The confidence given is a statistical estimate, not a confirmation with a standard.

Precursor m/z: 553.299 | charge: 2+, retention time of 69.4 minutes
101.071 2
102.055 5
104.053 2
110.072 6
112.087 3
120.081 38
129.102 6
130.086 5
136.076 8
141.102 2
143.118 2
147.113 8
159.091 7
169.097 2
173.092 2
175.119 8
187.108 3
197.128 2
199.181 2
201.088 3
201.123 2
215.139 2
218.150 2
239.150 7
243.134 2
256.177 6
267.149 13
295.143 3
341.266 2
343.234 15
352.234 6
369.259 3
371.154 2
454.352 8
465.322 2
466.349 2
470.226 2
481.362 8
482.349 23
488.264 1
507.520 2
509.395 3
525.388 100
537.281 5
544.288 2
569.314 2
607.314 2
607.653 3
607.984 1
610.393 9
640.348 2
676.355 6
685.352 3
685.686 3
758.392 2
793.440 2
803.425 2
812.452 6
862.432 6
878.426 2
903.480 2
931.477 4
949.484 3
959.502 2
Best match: [Acetyl]-ALWRAYQR, 90%
Modifications: acetylation on the N-terminus
Monoisotopic mass: 1104.5829 Da
Backbone bonds with an ion: 4 of 7
Observed mass: 1104.583 Da
Residues whose order the peaks leave open: A1-R4
Explained peaks: {"101.071": "imm. Q", "112.087": "imm. R-17", "136.076": "imm. Y", "159.091": "imm. W", "175.119": "y1", "488.264": "y7-17^2", "537.281": "y4", "544.288": "precursor-18^2", "569.314": "b4", "640.348": "b5", "676.355": "y5-17", "803.425": "b6", "862.432": "y6-17", "903.480": "a7", "931.477": "b7"}

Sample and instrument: Derived from Mus musculus. Conditions of this sample: strain: C57BL/10J; extract: SDS lysate, MED FASP LysC and trypsin digest. The peptides result from digestion with trypsin. Acquired on Q Exactive HF with HCD.